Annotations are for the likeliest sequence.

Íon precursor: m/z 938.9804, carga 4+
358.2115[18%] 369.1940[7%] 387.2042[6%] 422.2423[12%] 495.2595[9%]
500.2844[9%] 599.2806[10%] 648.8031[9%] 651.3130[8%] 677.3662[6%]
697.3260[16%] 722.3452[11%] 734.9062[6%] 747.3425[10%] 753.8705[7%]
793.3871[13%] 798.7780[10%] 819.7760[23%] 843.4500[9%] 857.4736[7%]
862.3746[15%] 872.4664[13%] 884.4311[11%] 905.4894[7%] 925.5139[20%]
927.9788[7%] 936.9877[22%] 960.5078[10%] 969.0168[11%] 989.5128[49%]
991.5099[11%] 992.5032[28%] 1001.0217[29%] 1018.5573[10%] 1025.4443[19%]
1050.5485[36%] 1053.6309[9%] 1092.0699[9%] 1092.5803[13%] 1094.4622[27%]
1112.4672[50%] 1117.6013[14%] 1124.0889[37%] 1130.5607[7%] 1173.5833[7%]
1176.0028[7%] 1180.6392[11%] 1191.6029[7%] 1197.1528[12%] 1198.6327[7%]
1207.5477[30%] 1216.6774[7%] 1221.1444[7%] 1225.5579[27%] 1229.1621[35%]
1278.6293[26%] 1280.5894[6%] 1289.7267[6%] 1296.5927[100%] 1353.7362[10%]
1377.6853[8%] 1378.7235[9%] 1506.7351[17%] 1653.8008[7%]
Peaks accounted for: y3 +M(ox)KK 422.2423; y6 +GGD 651.3130; y7 +A 722.3452; y8 +A 793.3871; y10 +PV 989.5128; y10^2 495.2595; y11 +K 1117.6013; y12 +V 1216.6774; y13 +H 1353.7362; y13^2 677.3662; y16^2 +NYI 872.4664; y17^2 +E 936.9877; y18^2 +Q 1001.0217; y19^2 +V 1050.5485; y20^2 +F 1124.0889; y21^2 +L 1180.6392; y22^2 +P 1229.1621; y22^3 819.7760; y23^3 +A 843.4500; b6 747.3425; b7 +D 862.3746; b8 +Y 1025.4443; b9 +S 1112.4672; b10 +I 1225.5579; b11 +A 1296.5927; b11^2 648.8031; b12^2 +P 697.3260; b13 +L 1506.7351; b13^2 753.8705; b14 +F 1653.8008; y10-64 925.5139; y17-18^2 927.9788; y18-64^2 969.0168; y18-17^2 992.5032; y19-64^2 1018.5573; y22-64^2 1197.1528; b9-18 1094.4622; b10-18 1207.5477; internal-PLF 358.2115
Putative IDs:
  SDLFFHDYSIAPLFVQENYIHVKPVAAGGDM(ox)KK 0.99
Chemical formula: C174H258N42O49S; Calculated mass: 3751.8709 Da; Cleavages seen: 20 of 32; Protein match: Replication factor C subunit 1 (RFC1, P35251); Taxon: Homo sapiens; Measured neutral mass: 3751.892 Da

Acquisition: Biological source: Homo sapiens. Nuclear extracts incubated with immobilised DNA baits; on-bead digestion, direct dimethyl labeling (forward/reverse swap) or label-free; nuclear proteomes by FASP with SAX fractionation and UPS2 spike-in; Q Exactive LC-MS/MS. Conditions of this sample: treatment: SP1 motif DNA; method: label-free; reduction/alkylation: TCEP and MMTS. Digestion: trypsin. Fragmentation = HCD.